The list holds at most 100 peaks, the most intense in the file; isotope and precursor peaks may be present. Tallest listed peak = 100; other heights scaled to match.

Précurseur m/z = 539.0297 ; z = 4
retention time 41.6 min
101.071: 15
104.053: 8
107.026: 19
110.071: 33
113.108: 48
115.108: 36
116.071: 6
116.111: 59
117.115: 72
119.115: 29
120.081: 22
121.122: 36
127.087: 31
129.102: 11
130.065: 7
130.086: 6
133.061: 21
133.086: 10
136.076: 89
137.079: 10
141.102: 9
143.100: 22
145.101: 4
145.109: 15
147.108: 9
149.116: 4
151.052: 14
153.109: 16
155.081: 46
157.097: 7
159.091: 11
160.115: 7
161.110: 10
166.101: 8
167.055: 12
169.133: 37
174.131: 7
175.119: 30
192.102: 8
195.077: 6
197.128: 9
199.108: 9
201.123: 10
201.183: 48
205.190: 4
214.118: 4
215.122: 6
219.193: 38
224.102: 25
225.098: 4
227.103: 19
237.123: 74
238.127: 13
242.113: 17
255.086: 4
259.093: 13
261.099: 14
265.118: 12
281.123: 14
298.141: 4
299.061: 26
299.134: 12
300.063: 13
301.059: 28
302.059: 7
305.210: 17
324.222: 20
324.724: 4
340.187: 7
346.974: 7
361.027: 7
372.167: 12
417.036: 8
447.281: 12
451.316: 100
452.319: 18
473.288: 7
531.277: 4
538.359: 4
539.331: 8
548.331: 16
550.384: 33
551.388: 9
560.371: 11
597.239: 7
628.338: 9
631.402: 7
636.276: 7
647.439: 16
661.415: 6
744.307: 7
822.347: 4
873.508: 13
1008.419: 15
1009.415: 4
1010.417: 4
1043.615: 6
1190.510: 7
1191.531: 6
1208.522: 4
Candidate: TYFSHWADLSPGSGPVK[iTRAQ8plex] (high, 99%)
Modified residues: an iTRAQ 8-plex tag on K17
Monoisotopic mass: 2152.0896 Da
Share of listed intensity explained: 50%
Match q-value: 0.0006
Source protein: Hemoglobin subunit alpha (Q8JH84)
Organism: Ctenopharyngodon idella
Peak labels:
110.07 → H immonium
113.11 → reporter
115.11 → reporter
116.11 → reporter
117.12 → reporter
119.12 → reporter
121.12 → reporter
136.08 → Y immonium
137.08 → Y immonium 13C
159.09 → W immonium
224.10 → SPG-H2O internal
237.12 → a2
238.13 → a2 13C
242.11 → SPG internal
265.12 → b2
299.13 → PGSG internal
305.21 → whole tag
324.22 → y3++
324.72 → y3++ 13C
372.17 → FSH internal
451.32 → y1
452.32 → y1 13C
473.29 → y7++
550.38 → y2
551.39 → y2 13C
636.28 → b5
647.44 → y3
822.35 → b6
1008.42 → b8
1009.42 → b8 13C
1010.42 → b8 13C2
1190.51 → b10-H2O
1208.52 → b10

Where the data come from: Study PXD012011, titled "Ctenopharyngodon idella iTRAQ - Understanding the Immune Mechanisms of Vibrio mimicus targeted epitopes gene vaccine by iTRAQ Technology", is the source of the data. The sample originates from Ctenopharyngodon idella. Protein extraction, trypsin digestion, iTRAQ 8-plex labelling (119, 121), strong cation exchange fractionation into 12 fractions, C18 desalting, nano-LC-MS/MS. Enzyme: trypsin. Instrument for these spectra: Q Exactive.